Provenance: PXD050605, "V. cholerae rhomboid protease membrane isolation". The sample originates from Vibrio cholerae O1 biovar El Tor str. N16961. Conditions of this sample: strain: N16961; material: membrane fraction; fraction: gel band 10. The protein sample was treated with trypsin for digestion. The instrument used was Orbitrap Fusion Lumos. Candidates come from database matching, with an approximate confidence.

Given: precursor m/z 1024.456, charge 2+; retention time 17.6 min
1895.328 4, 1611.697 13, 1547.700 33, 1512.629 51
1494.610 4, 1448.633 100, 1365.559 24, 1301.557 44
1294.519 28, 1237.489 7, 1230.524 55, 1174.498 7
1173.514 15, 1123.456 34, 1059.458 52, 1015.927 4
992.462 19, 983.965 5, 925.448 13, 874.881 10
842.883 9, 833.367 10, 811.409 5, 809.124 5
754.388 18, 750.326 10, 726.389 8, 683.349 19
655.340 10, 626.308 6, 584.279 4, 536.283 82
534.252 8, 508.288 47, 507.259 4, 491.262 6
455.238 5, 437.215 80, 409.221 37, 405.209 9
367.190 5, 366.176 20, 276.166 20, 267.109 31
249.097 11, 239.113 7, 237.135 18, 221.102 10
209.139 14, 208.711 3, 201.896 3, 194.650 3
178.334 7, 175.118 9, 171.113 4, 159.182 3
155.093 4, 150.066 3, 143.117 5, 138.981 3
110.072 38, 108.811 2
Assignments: 1448.63: y13-CH4SO; 536.28: b5; 437.22: b4; 1230.52: y11-CH4SO; 1059.46: y9-CH4SO; 1512.63: y13; 508.29: a5; 1301.56: y12-CH4SO; 110.07: Imm-H; 409.22: a4; 1123.46: y9; 1547.70: y14-CH4SO; 267.11: internal EH; 1294.52: y11; 1365.56: y12; 276.17: y2; 366.18: internal EHV; 683.35: b6; 237.14: internal HV; 754.39: b7; 209.14: internal HV-CO; 925.45: b9; 1611.70: y14; 249.10: internal EH-H2O; 750.33: y6; 833.37: y7-CH4SO; 874.88: y15^2; 842.88: y15-CH4SO^2; 175.12: y1; 405.21: y3; 726.39: a7; 534.25: y4; 1237.49: y10; 239.11: internal EH-CO; 811.41: b8; 143.12: a2; 455.24: internal HVFA; 1494.61: y13-H2O; 171.11: b2
Likeliest peptide: GIEHVFAGNPEM[+15.9949]SEEETR - near certain, 99%
Modified residues: oxidation on M12 | Chemical formula: C85H130N24O33S | Calculated mass: 2046.8953 Da | Bonds covered: 13 of 17 | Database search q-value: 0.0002 | Protein: Peptidyl-prolyl cis-trans isomerase (VC_0354, Q9KV04) | Observed mass: 2046.897 Da